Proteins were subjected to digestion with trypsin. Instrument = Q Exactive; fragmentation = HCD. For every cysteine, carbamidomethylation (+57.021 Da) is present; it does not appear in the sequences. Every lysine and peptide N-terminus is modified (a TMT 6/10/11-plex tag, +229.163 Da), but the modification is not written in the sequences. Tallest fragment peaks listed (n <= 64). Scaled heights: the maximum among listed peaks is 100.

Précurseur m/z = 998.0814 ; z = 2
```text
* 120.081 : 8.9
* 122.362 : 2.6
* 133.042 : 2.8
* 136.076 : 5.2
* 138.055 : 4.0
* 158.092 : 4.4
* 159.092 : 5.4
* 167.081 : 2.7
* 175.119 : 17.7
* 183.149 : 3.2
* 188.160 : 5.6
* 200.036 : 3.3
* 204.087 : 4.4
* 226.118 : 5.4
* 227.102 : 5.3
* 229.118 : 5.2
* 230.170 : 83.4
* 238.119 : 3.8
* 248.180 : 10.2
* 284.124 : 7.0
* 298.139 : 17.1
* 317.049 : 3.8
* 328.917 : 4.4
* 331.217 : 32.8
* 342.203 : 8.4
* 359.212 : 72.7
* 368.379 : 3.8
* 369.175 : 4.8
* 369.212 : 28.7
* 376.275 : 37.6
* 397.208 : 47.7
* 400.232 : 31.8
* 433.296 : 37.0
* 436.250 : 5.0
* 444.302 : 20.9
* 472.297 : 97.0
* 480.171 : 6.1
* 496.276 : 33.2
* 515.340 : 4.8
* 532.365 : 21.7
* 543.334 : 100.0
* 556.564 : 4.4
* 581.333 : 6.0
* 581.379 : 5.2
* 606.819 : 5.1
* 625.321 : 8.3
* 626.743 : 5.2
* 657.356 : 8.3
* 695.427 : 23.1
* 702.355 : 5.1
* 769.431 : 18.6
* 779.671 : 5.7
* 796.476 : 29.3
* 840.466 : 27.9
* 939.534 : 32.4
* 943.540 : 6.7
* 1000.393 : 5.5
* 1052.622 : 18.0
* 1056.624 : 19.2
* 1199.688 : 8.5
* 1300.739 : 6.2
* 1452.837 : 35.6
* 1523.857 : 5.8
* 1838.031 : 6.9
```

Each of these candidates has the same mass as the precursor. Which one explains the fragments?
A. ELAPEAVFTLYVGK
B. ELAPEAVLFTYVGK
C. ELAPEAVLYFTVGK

B fits best.

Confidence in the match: very strong, 99%
Marked peaks:
120.081	imm. F
136.076	imm. Y
227.102	internal-PE
230.170	tag ion
298.139	internal-APE
331.217	a1
359.212	b1
369.175	internal-APEA
376.275	y1
397.208	internal-PEAV
433.296	y2
444.302	a2
472.297	b2
515.340	a3
532.365	y3
543.334	b3
657.356	internal-PEAVLF
695.427	y4
769.431	b5
796.476	y5
840.466	b6
939.534	b7
943.540	y6
1052.622	b8
1056.624	y7
1199.688	b9
1300.739	b10
1452.837	y11
1523.857	y12